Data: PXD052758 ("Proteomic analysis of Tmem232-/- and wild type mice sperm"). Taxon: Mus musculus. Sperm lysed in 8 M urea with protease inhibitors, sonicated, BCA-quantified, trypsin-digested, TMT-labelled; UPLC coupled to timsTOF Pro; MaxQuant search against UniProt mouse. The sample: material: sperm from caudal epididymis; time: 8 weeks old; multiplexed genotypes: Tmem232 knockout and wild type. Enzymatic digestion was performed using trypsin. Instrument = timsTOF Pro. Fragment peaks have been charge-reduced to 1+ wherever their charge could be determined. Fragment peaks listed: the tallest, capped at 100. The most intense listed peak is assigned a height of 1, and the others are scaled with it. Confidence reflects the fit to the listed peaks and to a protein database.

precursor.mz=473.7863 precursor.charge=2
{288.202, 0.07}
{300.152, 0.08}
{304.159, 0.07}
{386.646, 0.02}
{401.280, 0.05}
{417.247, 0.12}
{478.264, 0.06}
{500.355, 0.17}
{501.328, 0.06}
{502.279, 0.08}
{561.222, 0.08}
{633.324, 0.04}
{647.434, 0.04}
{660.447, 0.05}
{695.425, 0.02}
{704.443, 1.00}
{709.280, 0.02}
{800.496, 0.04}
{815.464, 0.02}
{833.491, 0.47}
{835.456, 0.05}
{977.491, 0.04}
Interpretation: LEGFVILR
Match probability: 99%
Mods: none
Elemental formula: C45H75N11O11
Monoisotopic mass: 945.5648 Da
Precursor mass error: -7.1 ppm
Share of listed intensity explained: 77%
Protein: 26S proteasome non-ATPase regulatory subunit 2 (Psmd2, Q8VDM4)
Position in protein: 894-901
Species: Mus musculus
Measured neutral mass: 945.558 Da
Explained peaks:
y2	288.202
y3	401.280
y4	500.355
y5	647.434
y6	704.443
y7	833.491
y7^2+	417.247
b3	300.152
y7-H2O	815.464